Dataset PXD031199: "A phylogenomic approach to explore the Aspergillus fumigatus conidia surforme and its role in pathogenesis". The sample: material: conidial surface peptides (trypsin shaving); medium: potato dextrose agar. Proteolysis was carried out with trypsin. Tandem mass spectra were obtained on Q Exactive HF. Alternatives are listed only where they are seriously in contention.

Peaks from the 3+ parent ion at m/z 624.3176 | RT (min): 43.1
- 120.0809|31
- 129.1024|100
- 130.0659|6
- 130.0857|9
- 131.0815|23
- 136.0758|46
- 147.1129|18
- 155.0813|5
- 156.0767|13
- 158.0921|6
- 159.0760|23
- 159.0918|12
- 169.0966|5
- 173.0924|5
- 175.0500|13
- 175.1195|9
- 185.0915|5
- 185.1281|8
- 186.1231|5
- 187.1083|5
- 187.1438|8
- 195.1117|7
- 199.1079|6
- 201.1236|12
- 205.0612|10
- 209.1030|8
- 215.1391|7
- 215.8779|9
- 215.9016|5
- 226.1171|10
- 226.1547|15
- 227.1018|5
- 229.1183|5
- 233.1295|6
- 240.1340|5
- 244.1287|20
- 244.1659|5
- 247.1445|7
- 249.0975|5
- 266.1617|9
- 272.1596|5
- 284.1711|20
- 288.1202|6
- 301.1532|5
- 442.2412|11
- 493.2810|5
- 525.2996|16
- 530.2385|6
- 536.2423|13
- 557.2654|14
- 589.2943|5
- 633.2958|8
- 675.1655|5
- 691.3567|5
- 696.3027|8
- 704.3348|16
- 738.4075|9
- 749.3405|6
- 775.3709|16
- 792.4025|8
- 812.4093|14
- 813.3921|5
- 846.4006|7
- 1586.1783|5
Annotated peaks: y(1) (147.1129); y(2) (284.1711); y(4) (442.2412); y(5) (557.2654); y(6) (704.3348); y(7) (775.3709); y(8) (846.4006); y(15)++ (792.4025); b(2) (159.0760); b(3) (288.1202); b(8) (812.4093); y(1)-H2O (129.1024); y(1)-NH3 (130.0857); y(2)-H2O (266.1617); a(2) (131.0815); internal-PKVAE (525.2996); imm F (120.0809)
Leading candidate: SAEPKVAEVNAAFDSAHK
Probability: 99%
PTMs: none
Formula: C81H127N23O28
Theoretical neutral mass: 1869.9221 Da
Explained intensity: 47%
Precursor neutral mass: 1869.931 Da
Order taken from the database: S1-A2, P4-E8, V9-N10, S15-A16